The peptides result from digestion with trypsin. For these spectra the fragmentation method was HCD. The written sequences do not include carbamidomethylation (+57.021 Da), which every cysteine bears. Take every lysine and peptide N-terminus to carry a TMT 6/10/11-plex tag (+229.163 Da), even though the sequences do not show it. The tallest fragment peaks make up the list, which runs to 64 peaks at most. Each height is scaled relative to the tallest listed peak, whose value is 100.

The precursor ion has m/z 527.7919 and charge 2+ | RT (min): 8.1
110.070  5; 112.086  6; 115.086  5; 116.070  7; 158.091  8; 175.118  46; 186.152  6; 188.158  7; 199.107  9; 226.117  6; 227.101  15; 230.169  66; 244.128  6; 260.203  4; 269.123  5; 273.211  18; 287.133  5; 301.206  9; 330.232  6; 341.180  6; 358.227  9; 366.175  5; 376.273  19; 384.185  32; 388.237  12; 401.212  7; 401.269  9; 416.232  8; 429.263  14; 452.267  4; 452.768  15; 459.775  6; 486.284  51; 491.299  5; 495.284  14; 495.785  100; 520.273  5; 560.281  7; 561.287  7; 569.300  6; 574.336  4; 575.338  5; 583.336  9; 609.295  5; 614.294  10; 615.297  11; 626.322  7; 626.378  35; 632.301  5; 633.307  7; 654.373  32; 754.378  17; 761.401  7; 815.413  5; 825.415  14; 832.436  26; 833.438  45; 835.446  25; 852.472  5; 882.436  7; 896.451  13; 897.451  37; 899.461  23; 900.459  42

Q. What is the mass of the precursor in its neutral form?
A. 1053.569 Da, i.e. (m/z − 1.00728) × 2.

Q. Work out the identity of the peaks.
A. 175.118 = y1; 401.212 = y3; 569.300 = y5; 626.322 = y6; 754.378 = y8; 301.206 = b1; 358.227 = b2; 429.263 = b3; 486.284 = b4; 583.336 = b5; 654.373 = b6; 158.091 = y1-NH3; 287.133 = y2-NH3; 384.185 = y3-NH3; 609.295 = y6-NH3; 273.211 = a1; 330.232 = a2; 401.269 = a3; 626.378 = a6; 226.117 = internal AGP; 112.086 = immonium R-NH3; 230.169 = cleaved tag

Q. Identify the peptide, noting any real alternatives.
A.
1. AGAGPAPER 99%

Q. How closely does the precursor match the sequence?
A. m/z calculated: 527.7958. Resulting error: -7.3 ppm.

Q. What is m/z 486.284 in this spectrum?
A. m/z 486.284 corresponds to b4, i.e. the first 4 residues (AGAG), charge 1+.